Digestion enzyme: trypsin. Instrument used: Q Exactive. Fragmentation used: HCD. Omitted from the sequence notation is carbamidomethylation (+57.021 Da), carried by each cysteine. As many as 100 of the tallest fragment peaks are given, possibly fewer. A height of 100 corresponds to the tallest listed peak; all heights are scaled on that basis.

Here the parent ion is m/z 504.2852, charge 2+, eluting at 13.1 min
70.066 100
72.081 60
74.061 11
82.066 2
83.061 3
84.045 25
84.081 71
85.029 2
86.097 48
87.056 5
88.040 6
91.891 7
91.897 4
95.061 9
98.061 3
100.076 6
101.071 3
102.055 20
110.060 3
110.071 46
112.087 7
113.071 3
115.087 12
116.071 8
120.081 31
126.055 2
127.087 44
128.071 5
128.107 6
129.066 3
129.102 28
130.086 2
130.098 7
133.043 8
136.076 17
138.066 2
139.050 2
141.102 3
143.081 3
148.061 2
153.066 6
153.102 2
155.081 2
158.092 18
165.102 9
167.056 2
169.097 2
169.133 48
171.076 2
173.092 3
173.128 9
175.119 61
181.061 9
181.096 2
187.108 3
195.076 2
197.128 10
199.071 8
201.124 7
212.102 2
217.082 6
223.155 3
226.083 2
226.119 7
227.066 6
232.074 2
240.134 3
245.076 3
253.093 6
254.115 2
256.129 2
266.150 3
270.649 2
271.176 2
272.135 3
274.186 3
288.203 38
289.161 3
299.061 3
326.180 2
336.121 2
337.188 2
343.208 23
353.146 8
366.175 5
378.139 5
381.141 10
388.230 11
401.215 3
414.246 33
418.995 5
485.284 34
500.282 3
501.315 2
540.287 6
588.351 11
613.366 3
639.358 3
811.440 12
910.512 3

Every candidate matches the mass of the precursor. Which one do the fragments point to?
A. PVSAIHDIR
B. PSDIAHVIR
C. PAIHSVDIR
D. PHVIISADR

Choice A (PVSAIHDIR). Matched b and y ions stand at 7 for A, 3 for B, 4 for C and 2 for D.

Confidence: 0.95
Identified fragments: y1 175.119; y2 288.203; y4 540.287; y4(2+) 270.649; y7 811.440; y8 910.512; b2 197.128; y1-17 158.092; y2-17 271.176; b3-18 266.150; b4-18 337.188; a2 169.133; int(VS-18) 169.097; int(VS) 187.108; int(HD) 253.093; int(IHD) 366.175; imm(P) 70.066; imm(V) 72.081; imm(L/I) 86.097; imm(D) 88.040; imm(H) 110.071; imm(R-17) 112.087